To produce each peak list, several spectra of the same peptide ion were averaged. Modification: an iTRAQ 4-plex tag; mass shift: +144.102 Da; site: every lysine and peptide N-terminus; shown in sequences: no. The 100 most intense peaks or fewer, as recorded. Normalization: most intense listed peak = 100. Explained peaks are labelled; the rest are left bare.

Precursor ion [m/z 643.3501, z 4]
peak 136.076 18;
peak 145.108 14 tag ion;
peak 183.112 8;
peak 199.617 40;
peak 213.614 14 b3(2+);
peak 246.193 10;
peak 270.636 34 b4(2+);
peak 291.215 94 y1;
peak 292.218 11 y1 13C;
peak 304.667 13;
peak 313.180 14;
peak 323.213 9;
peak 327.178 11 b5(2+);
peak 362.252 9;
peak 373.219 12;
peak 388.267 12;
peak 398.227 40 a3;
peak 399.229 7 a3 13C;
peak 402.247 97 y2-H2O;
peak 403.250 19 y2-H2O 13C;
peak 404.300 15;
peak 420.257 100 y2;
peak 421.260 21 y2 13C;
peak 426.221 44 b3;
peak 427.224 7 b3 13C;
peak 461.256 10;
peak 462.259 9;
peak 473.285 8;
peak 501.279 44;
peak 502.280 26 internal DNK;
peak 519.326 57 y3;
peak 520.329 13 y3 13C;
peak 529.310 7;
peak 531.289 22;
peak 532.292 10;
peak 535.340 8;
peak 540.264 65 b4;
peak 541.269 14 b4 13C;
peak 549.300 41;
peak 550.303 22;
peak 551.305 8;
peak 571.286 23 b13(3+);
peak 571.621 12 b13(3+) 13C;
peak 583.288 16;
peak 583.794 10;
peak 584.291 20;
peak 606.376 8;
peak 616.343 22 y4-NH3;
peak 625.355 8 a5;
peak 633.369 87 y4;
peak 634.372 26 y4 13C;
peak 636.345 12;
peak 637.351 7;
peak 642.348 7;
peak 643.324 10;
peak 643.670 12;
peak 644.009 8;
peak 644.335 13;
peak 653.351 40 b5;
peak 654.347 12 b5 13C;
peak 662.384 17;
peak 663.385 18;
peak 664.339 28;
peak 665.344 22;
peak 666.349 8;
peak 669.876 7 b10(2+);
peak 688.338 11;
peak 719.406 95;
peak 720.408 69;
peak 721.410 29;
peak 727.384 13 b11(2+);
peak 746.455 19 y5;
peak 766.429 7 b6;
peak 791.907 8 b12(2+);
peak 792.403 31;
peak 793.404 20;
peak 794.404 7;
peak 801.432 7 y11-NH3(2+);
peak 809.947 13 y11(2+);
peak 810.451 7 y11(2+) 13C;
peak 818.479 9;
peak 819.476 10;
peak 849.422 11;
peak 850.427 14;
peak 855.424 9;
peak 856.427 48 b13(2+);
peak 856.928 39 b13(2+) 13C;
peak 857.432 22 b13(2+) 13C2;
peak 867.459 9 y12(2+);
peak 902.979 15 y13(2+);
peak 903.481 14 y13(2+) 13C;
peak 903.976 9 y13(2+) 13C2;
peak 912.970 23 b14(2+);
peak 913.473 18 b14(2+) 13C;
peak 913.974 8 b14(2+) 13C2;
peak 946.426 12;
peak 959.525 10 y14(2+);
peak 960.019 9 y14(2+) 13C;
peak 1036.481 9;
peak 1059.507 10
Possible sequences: {"SGHNIIADNKDEELLNVEK": 0.99}
PTMs: only the fixed ones; Intensity explained: 57%; Order not fixed by the main ion series: S1-H3, N9-K10

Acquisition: Taxonomy: Plasmodium falciparum. The spectra were recorded with HCD fragmentation.